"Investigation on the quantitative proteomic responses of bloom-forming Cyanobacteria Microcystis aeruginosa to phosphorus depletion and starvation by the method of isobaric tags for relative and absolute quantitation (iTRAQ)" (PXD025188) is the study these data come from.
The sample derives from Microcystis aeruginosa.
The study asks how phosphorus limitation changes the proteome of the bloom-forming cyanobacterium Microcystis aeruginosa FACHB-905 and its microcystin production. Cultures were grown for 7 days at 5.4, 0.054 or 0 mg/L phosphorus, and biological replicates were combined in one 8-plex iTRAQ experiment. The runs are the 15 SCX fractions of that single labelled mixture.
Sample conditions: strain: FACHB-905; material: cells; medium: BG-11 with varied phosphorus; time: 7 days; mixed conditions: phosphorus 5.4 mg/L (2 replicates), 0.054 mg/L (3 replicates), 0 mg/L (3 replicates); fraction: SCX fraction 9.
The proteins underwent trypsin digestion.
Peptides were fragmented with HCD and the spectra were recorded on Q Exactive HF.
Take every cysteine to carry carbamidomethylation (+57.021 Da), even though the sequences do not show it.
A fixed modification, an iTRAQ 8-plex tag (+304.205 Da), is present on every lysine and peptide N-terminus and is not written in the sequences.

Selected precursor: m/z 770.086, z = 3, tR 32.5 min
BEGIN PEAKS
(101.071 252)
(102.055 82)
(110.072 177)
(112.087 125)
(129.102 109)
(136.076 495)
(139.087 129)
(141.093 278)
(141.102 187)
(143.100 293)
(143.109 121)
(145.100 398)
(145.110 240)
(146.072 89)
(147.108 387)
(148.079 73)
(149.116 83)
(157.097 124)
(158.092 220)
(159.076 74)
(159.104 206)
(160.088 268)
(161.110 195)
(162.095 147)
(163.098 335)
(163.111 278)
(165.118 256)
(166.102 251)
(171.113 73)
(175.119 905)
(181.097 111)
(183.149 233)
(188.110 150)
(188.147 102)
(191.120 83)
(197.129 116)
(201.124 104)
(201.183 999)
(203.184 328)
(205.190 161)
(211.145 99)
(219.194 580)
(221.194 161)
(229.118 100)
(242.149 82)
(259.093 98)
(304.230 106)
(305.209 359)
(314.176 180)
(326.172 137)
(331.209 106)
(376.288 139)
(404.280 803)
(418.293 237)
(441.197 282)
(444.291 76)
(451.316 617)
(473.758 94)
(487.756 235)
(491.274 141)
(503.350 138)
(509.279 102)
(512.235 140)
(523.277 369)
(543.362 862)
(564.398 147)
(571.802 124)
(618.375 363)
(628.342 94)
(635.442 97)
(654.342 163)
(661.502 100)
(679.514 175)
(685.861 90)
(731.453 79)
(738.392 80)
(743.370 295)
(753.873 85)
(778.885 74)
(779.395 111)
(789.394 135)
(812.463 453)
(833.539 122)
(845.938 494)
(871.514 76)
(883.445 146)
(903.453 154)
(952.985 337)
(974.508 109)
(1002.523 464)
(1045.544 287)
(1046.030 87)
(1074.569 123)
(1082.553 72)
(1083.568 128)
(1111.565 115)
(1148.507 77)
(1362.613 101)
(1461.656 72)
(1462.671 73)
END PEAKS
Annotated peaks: 175.119: y1 +R; 331.209: y3 +GV; 444.291: y4 +I; 543.362: y5 +V; 812.463: y8 +PGD; 753.873: y13²⁺; 789.394: y14²⁺ +A; 845.938: y15²⁺ +I; 903.453: y16²⁺ +D; 952.985: y17²⁺ +V; 404.280: b1 +V; 503.350: b2 +V; 618.375: b3 +D; 731.453: b4 +I; 883.445: b13²⁺; 158.092: y1-NH3; 1111.565: y10-NH3; 871.514: b6-H2O; 376.288: a1; 101.071: imm. Q; 112.087: imm. R-NH3; 136.076: imm. Y
Peptide matches:
1) VVDIASYQCRPGDVIGVR - very strong, 99%
Mods: only the fixed ones
Chemical formula: C93[13C]7H166N29[15N]O30S
Intensity explained: 31%
Cleavages seen: 10 of 17
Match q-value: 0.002
Taxon: Microcystis aeruginosa
Neutral mass: 2307.236 Da